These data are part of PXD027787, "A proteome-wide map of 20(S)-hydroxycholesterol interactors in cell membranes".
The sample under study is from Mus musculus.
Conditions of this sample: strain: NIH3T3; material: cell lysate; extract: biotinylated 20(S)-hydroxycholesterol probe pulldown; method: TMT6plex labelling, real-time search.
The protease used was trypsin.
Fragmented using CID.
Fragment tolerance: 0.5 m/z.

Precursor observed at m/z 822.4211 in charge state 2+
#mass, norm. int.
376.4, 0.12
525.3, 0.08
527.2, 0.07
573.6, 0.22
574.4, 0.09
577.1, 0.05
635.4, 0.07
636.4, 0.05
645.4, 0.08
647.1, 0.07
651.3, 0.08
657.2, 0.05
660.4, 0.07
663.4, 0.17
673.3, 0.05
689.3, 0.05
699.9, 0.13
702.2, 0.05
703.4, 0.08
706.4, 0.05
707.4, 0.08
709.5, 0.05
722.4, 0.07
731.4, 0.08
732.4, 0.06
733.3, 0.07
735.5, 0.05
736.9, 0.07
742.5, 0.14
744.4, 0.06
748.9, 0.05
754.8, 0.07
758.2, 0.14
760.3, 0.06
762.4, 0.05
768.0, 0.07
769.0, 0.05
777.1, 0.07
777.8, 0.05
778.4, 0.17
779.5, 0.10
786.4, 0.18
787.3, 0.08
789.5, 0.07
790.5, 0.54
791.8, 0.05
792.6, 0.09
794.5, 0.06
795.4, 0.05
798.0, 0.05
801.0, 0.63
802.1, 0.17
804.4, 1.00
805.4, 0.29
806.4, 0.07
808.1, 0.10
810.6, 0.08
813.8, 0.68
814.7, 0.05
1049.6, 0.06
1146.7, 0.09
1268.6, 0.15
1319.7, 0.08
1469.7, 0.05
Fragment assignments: 376.4 is y1 +K[TMT6plex]; 707.4 is y4 +SED; 703.4 is b5; 1268.6 is b10; 813.8 is parent-H2O++
Call: [TMT6plex]-M[Oxidation]SAAPAYSEDK[TMT6plex]
Certainty: weak
Other candidates: [TMT6plex]-C[Carbamidomethyl]FEISDADTK[TMT6plex] (very weak)
The evidence is split between these peptides.
Measured neutral mass: 1642.828 Da